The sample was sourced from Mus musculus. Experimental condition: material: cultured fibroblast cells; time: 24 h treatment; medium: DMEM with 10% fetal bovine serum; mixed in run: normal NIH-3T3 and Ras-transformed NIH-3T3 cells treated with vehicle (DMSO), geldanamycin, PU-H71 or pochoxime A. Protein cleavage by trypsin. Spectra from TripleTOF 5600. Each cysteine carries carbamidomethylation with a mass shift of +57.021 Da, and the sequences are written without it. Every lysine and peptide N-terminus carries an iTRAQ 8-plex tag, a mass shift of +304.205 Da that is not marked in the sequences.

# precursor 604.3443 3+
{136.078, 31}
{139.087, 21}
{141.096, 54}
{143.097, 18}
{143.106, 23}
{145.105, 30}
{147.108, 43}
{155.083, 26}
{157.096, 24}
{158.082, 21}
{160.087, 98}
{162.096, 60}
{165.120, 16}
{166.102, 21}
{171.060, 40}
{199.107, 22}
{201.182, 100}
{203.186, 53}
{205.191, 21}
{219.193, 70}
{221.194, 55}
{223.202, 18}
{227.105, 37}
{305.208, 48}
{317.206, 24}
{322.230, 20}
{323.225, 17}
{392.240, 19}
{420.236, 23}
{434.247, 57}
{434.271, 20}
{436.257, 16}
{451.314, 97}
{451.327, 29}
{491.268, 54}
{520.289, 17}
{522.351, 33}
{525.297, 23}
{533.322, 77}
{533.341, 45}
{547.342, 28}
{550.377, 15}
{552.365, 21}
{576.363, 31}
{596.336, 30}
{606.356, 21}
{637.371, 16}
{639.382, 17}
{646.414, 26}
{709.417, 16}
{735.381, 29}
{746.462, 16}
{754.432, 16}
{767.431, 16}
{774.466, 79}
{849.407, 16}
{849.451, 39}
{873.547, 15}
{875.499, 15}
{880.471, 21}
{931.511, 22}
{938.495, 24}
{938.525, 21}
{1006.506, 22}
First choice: IDLQVPSSESK
Assignment confidence: very strong
Other contenders: none
Modifications: only the fixed ones
Formula: C65[13C]14H135N19[15N]2O26
Monoisotopic mass: 1810.0298 Da
Bond coverage: 6 of 10
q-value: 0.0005
Taxon: Mus musculus
Observed mass: 1810.011 Da
Order not shown by the fragments: I1-D2, P6-S7, S8-S10
Fragment annotation: y1+ (451.314), b4+ (774.466), b2+ (533.322), b3+ (646.414), y6+ (938.495), y4+ (754.432), b5+ (873.547)